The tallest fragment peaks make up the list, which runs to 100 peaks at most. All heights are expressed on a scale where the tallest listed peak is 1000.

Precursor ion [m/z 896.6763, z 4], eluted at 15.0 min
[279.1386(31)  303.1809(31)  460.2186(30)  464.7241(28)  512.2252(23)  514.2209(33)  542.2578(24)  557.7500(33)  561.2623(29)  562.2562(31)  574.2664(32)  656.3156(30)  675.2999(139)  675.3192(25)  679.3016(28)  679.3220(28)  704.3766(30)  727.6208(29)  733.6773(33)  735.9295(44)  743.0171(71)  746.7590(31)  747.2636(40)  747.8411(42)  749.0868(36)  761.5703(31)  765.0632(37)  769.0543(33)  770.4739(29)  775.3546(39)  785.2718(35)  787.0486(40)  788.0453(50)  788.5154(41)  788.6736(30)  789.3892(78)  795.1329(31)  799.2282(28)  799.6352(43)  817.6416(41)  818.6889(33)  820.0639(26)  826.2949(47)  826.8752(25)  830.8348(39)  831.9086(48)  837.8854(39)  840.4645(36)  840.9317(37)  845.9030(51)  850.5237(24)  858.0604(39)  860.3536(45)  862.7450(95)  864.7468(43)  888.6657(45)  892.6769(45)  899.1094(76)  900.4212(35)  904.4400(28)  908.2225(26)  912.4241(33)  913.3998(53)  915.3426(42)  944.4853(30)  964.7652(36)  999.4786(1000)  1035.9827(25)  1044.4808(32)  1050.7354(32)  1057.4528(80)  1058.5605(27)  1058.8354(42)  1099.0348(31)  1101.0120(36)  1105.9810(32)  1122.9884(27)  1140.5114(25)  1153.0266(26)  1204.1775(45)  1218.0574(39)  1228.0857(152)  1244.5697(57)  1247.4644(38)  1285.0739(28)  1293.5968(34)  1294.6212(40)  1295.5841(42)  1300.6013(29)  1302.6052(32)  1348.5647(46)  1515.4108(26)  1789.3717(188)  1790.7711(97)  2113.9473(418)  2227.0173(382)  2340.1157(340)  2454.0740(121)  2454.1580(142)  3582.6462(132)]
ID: ADAQQNKFNKDQQSAFYEILNMPNLNEEQR
Match probability: 0.90
Modified residues: none | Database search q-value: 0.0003 | Source protein: Immunoglobulin G-binding protein A (spa, P38507) | Protein positions: 93-122 | Protein's organism: Staphylococcus aureus | Observed mass: 3582.676 Da | Order taken from the database: A1-Q5, N6-A15, F16-E18, P23-L25, Q29-R30
Interpreted peaks: 303.1809 -> y2 | 561.2623 -> y4 | 675.2999 -> y5 | 999.4786 -> y8 | 1244.5697 -> y10 | 679.3220 -> y11^2 | 514.2209 -> b5 | 837.8854 -> b15^2 | 2113.9473 -> b18 | 2227.0173 -> b19 | 743.0171 -> b19^3 | 2340.1157 -> b20 | 2454.1580 -> b21

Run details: Peptides were produced with trypsin as the protease.